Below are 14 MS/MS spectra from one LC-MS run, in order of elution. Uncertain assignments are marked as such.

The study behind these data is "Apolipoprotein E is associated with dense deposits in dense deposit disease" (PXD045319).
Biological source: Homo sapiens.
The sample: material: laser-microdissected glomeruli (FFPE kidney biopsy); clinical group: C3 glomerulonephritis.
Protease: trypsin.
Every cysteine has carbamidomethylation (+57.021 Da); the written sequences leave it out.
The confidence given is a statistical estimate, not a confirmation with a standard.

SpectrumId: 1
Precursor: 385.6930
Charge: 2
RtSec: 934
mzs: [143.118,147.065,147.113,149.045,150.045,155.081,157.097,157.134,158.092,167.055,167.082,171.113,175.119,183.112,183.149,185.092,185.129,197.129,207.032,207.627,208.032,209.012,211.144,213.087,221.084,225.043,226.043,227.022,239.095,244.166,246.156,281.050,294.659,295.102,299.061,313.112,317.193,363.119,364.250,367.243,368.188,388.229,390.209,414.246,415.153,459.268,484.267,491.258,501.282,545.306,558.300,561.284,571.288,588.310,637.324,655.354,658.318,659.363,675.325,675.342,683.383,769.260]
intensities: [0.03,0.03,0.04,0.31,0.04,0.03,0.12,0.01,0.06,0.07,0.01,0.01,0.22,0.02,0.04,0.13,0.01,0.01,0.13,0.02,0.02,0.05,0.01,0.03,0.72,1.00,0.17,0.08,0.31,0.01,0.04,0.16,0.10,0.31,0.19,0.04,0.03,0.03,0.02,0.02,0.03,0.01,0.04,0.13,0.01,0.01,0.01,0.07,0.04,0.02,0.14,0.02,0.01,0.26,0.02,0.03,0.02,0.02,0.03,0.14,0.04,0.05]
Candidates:
#1 DPGSPAAR	90%
Assignments: [(158.092, "y1-NH3+"), (175.119, "y1+"), (185.092, "a2+"), (207.627, "y4++"), (213.087, "b2+"), (246.156, "y2+"), (317.193, "y3+"), (414.246, "y4+"), (501.282, "y5+"), (558.300, "y6+"), (655.354, "y7+")]

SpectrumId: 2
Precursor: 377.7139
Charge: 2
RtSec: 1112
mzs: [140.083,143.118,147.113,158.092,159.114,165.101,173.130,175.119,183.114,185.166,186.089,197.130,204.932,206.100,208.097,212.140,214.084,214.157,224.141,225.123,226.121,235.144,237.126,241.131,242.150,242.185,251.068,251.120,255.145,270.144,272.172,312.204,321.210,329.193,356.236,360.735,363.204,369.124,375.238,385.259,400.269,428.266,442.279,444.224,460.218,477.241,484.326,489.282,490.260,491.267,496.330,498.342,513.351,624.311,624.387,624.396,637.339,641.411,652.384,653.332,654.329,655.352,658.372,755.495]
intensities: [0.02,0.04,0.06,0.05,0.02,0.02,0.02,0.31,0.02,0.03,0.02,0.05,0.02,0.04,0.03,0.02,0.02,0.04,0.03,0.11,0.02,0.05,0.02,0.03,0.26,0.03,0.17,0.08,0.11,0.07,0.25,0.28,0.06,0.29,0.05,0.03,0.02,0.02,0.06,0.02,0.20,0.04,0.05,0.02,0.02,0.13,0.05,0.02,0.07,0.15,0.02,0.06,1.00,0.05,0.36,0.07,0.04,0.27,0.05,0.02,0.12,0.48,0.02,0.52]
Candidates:
#1 VGSS(-18.01)LPGR	45%
#2 VGS(-18.01)SLPGR	40%
The doubt is over which residue is modified.
Assignments (first sequence): [(158.092, "y1-NH3+"), (175.119, "y1+"), (226.121, "b3-H2O+"), (329.193, "y3+"), (442.279, "y4+"), (637.339, "y7-H2O+"), (655.352, "y7+")]

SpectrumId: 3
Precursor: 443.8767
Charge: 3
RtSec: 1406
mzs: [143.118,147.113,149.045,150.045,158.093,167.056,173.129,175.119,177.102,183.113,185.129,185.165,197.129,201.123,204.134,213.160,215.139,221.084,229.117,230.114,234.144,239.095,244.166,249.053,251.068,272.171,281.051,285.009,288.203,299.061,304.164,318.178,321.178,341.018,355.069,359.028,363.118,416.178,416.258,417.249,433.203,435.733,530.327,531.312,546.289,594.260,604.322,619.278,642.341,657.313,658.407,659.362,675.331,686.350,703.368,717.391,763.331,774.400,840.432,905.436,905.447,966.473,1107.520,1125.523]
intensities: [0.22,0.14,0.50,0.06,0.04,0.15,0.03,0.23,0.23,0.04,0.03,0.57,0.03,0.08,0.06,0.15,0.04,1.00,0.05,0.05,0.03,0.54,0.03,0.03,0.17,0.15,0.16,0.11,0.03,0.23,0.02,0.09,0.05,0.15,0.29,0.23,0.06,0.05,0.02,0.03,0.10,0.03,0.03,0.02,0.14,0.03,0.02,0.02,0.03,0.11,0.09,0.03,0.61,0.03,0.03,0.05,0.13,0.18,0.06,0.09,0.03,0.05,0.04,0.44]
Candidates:
#1 GFGYK(+14.02)GSCFHR	40%
Assignments: [(158.093, "y1-NH3+"), (175.119, "y1+"), (177.102, "a2+"), (619.278, "y4+"), (763.331, "y6+"), (905.436, "y7+"), (1107.520, "y9-H2O+"), (1125.523, "y9+")]

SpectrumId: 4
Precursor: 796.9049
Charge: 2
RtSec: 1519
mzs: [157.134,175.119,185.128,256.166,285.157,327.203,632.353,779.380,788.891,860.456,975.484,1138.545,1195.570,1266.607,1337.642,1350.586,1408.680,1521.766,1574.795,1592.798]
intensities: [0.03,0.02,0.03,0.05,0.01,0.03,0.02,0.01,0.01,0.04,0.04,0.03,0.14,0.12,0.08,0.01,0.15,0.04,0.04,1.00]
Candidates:
#1 ALAAAGYDVEK(+14.02)NNSR	85%
Assignments: [(157.134, "a2+"), (175.119, "y1+"), (185.128, "b2+"), (256.166, "b3+"), (327.203, "b4+"), (632.353, "y5+"), (860.456, "y7+"), (975.484, "y8+"), (1138.545, "y9+"), (1195.570, "y10+"), (1266.607, "y11+"), (1337.642, "y12+"), (1408.680, "y13+"), (1521.766, "y14+"), (1592.798, "precursor+")]

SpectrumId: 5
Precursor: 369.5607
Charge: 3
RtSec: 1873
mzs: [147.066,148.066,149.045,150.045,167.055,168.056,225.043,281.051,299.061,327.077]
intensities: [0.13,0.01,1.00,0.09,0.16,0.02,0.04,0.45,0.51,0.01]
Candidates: unassigned

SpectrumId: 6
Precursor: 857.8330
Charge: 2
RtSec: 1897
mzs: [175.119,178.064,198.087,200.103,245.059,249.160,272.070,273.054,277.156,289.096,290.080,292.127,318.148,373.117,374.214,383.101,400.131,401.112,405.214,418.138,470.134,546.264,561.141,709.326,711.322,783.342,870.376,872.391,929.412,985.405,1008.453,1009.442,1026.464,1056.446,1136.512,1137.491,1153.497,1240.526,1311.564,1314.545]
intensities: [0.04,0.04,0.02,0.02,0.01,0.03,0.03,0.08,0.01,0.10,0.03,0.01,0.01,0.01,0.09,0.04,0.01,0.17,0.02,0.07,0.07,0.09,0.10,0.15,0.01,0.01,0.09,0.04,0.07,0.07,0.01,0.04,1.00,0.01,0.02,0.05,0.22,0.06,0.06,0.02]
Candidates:
#1 CEQ(-17.03)CQPGYYGDAQR	75%
Assignments: [(175.119, "y1+"), (200.103, "int. AQ"), (272.070, "b2-H2O+"), (289.096, "int. CQ"), (290.080, "b2+"), (318.148, "int. PGY"), (373.117, "a3+"), (374.214, "y3+"), (383.101, "b3-H2O+"), (400.131, "int. Q(-17.03)CQ"), (401.112, "b3+"), (546.264, "y5+"), (561.141, "b4+"), (709.326, "y6+"), (872.391, "y7+"), (929.412, "y8+"), (1008.453, "y9-H2O+"), (1009.442, "y9-NH3+"), (1026.464, "y9+"), (1136.512, "y10-H2O+"), (1137.491, "y10-NH3+"), (1314.545, "y11+")]

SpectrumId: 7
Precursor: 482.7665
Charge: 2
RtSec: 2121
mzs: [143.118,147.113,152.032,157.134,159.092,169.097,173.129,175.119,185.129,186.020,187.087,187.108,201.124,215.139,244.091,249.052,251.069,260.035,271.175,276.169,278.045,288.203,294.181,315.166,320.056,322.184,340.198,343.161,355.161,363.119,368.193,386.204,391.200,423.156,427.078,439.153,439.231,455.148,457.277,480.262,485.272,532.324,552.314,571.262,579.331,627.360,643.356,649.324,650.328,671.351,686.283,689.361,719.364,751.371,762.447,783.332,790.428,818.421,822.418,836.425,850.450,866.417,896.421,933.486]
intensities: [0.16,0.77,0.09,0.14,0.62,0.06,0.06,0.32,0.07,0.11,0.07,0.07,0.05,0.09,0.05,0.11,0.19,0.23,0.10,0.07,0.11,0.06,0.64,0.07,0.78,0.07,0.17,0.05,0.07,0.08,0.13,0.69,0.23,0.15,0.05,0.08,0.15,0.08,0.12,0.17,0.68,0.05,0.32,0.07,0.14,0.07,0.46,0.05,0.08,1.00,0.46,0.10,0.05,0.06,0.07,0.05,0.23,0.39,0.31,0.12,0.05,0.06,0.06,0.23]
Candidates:
#1 K(+14.02)GADVWFK	90%
Assignments: [(147.113, "y1+"), (159.092, "W immonium"), (244.091, "int. GAD"), (271.175, "b3+"), (276.169, "y2-H2O+"), (294.181, "y2+"), (343.161, "int. GADV"), (368.193, "b4-H2O+"), (386.204, "b4+"), (457.277, "a5+"), (480.262, "y3+"), (485.272, "b5+"), (579.331, "y4+"), (643.356, "a6+"), (671.351, "b6+"), (790.428, "a7+"), (818.421, "b7+"), (822.418, "y7+")]

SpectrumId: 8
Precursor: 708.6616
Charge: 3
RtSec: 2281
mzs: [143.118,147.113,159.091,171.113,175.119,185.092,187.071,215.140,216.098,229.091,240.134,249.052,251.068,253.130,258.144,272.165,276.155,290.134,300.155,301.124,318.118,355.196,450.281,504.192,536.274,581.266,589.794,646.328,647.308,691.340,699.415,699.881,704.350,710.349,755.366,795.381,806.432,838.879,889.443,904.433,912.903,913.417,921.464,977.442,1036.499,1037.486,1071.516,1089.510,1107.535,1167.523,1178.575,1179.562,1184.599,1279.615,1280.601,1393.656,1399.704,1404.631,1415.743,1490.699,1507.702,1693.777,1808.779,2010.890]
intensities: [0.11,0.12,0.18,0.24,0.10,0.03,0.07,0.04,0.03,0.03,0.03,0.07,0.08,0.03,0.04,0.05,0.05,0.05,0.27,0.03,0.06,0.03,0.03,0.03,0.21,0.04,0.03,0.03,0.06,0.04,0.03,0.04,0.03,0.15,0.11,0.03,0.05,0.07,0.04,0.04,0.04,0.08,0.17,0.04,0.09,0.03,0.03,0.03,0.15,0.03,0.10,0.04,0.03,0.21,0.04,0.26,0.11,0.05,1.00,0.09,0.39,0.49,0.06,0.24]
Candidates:
#1 LGEMWNNTAADDK(+14.02)QPYEK	90%
Assignments: [(143.118, "a2+"), (147.113, "y1+"), (159.091, "W immonium"), (171.113, "b2+"), (187.071, "int. GE"), (216.098, "int. NT"), (229.091, "int. NN"), (258.144, "y2-H2O+"), (272.165, "a3+"), (276.155, "y2+"), (300.155, "b3+"), (504.192, "int. GEMW"), (536.274, "y4+"), (581.266, "y10-NH3++"), (589.794, "y10++"), (646.328, "y5-H2O+"), (647.308, "y5-NH3+"), (806.432, "y6+"), (838.879, "y14-NH3++"), (904.433, "y7-NH3+"), (912.903, "y15++"), (921.464, "y7+"), (977.442, "y16++"), (1036.499, "y8+"), (1089.510, "y9-H2O+"), (1107.535, "y9+"), (1178.575, "y10+"), (1279.615, "y11+"), (1393.656, "y12+"), (1490.699, "y13-NH3+"), (1507.702, "y13+"), (1693.777, "y14+"), (2010.890, "y17+")]

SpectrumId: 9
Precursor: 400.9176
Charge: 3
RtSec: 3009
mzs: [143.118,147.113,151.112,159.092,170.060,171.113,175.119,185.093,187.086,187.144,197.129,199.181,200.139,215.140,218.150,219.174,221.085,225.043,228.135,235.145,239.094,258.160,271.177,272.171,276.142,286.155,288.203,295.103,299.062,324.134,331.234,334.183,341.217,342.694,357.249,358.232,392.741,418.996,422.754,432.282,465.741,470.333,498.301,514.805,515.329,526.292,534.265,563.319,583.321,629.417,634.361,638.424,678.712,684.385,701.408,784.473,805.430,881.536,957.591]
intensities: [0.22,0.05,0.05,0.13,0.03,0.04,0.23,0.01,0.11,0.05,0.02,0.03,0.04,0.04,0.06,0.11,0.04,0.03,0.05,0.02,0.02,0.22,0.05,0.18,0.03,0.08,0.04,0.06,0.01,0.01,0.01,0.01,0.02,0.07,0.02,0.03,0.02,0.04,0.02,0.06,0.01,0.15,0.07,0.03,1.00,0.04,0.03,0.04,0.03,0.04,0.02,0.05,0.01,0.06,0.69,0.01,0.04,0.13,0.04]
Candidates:
#1 TLK(+14.02)IPAMTIAK	40%
Assignments: [(147.113, "y1+"), (187.144, "a2+"), (197.129, "b2-H2O+"), (200.139, "y2-H2O+"), (215.140, "b2+"), (218.150, "y2+"), (331.234, "y3+"), (357.249, "b3+"), (422.754, "y8++"), (432.282, "y4+"), (470.333, "b4+"), (563.319, "y5+"), (634.361, "y6+"), (638.424, "b6+")]

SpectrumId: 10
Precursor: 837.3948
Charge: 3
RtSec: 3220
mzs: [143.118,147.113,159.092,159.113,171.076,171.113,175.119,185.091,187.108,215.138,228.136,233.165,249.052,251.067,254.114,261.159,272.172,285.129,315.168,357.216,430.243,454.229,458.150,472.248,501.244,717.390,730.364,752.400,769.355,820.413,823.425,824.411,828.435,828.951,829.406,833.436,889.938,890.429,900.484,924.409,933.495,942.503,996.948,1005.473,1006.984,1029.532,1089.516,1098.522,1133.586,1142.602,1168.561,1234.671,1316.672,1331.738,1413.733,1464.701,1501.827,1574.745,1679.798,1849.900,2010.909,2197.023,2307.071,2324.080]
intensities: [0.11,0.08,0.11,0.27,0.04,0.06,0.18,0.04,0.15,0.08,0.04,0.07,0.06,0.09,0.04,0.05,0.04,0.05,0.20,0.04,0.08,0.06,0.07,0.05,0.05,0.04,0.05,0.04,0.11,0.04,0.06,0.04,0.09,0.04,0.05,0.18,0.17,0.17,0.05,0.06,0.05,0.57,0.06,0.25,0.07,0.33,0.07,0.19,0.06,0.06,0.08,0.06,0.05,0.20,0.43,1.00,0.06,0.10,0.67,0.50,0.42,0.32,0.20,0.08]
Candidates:
#1 SVQWCAVSQPEATK(+14.02)CFQWQR	35%
Assignments: [(143.118, "int. AV-CO"), (159.092, "W immonium"), (159.113, "a2+"), (171.113, "int. AV"), (175.119, "y1+"), (187.108, "b2+"), (228.136, "int. VQ"), (315.168, "b3+"), (501.244, "b4+"), (889.938, "y14++"), (924.409, "y6+"), (996.948, "y16-NH3++"), (1005.473, "y16++"), (1089.516, "y17-H2O++"), (1098.522, "y17++"), (1464.701, "y11+"), (1574.745, "y12-H2O+"), (1679.798, "y13+"), (1849.900, "y15+"), (2307.071, "y18-NH3+"), (2324.080, "y18+")]

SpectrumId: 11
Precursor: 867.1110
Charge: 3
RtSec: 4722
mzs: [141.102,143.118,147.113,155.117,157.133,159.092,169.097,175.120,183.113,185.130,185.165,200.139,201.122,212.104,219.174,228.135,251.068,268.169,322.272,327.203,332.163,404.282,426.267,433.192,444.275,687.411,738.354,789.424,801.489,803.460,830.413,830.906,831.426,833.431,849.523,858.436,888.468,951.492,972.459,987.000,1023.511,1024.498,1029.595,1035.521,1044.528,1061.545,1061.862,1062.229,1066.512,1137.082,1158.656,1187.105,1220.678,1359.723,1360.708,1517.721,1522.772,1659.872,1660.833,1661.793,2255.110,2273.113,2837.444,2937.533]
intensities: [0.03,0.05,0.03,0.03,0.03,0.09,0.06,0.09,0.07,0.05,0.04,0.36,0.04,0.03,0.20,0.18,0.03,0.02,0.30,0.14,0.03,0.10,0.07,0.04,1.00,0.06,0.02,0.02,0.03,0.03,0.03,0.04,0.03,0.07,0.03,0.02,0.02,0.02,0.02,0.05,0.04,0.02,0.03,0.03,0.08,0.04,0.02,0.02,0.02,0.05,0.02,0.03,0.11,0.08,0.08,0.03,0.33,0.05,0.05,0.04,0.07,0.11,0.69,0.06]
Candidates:
#1 NLVWNAGALHYSDEVEIIQ(+0.98)GLTR	55%
Assignments: [(159.092, "W immonium"), (175.120, "y1+"), (200.139, "a2+"), (228.135, "b2+"), (327.203, "b3+"), (738.354, "b7-NH3+"), (801.489, "y7+"), (830.906, "y14++"), (951.492, "y17++"), (987.000, "y18++"), (1029.595, "y9+"), (1035.521, "y19-NH3++"), (1137.082, "y20++"), (1158.656, "y10+"), (1360.708, "y12+"), (1660.833, "y14+"), (2255.110, "y20-H2O+"), (2273.113, "y20+")]

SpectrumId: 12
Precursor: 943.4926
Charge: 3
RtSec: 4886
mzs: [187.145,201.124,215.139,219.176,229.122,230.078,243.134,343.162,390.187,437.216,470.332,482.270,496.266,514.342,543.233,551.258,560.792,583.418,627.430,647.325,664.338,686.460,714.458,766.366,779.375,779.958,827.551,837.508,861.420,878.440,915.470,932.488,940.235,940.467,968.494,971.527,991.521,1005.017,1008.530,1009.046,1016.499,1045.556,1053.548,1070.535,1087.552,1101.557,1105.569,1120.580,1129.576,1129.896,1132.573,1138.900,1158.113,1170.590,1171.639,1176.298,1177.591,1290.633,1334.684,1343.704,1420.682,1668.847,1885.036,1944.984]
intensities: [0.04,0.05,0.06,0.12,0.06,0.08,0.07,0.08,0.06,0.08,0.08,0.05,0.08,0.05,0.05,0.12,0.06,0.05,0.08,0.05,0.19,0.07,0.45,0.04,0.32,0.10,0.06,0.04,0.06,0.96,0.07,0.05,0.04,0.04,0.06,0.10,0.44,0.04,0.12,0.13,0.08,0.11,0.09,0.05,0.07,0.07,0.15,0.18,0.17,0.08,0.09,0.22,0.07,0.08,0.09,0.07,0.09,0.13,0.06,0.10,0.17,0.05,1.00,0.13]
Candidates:
#1 LTTVQIGHDN(+0.98)SGLLAKWLVDCVMVR selected as M+2	60%
#2 LTTVQ(+0.98)IGHDNSGLLAKWLVDCVMVR selected as M+2	25%
Assignments (first sequence): [(187.145, "a2+"), (215.139, "b2+"), (390.187, "y6++"), (496.266, "y8++"), (664.338, "y5+"), (779.375, "y6+"), (861.420, "y7-NH3+"), (878.440, "y7+"), (991.521, "y8+"), (1177.591, "y9+")]

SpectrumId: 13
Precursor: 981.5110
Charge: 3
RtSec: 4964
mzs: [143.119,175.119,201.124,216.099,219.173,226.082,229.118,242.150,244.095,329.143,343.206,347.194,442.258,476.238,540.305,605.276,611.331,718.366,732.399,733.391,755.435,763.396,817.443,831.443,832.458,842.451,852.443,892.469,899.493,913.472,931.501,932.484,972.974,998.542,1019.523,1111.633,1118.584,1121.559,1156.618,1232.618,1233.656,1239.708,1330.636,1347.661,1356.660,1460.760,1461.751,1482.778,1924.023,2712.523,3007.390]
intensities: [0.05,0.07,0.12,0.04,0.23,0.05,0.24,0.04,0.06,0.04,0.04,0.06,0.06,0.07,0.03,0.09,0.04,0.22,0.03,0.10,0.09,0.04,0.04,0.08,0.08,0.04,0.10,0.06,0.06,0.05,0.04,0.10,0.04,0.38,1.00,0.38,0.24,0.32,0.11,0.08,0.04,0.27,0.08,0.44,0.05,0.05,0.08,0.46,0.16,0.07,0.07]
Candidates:
#1 VELAEKASK(+42.01)LQNELDNVSTLLEEAEK	80%
#2 VELAEK(+42.01)ASKLQNELDNVSTLLEEAEK	10%
The doubt is over which residue is modified.
Assignments (first sequence): [(143.119, "K(ac) immonium"), (201.124, "a2+"), (229.118, "b2+"), (242.150, "int. LQ"), (329.143, "int. DNV"), (347.194, "y3+"), (476.238, "y4+"), (605.276, "y5+"), (718.366, "y6+"), (733.391, "b13-NH3++"), (831.443, "y7+"), (932.484, "y8+"), (972.974, "y17++"), (998.542, "b9+"), (1019.523, "y9+"), (1111.633, "b10+"), (1118.584, "y10+"), (1232.618, "y11+"), (1239.708, "b11+"), (1330.636, "y12-NH3+"), (1347.661, "y12+"), (1460.760, "y13+"), (1461.751, "y13+ iso1"), (1482.778, "b13+"), (1924.023, "b17+")]

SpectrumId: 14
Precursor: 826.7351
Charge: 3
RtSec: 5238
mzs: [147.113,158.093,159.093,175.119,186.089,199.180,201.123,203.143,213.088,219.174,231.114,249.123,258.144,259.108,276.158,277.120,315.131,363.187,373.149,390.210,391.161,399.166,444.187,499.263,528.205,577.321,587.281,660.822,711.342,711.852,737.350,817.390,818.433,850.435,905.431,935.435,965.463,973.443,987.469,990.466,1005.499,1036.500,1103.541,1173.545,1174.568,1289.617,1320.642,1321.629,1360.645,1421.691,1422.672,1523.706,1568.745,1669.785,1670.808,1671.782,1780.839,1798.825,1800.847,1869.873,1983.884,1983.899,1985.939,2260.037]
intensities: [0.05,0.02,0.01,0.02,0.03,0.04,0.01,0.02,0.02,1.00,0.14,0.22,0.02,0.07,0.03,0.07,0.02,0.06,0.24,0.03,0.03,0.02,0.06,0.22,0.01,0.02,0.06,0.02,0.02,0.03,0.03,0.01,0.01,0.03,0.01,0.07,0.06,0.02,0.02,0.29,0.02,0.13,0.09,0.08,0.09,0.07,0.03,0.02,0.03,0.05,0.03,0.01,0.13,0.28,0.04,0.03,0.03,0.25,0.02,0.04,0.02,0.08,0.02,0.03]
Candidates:
#1 ISAAGYPSRWAYHDFFNRYR selected as M+1	45%
Assignments: [(158.093, "y1-NH3+"), (159.093, "W immonium"), (175.119, "y1+"), (201.123, "b2+"), (935.435, "b16++"), (1103.541, "y17++"), (1173.545, "y19-H2O++"), (1800.847, "y13-NH3+"), (1869.873, "b16+"), (1983.899, "b17+"), (2260.037, "y18-NH3+")]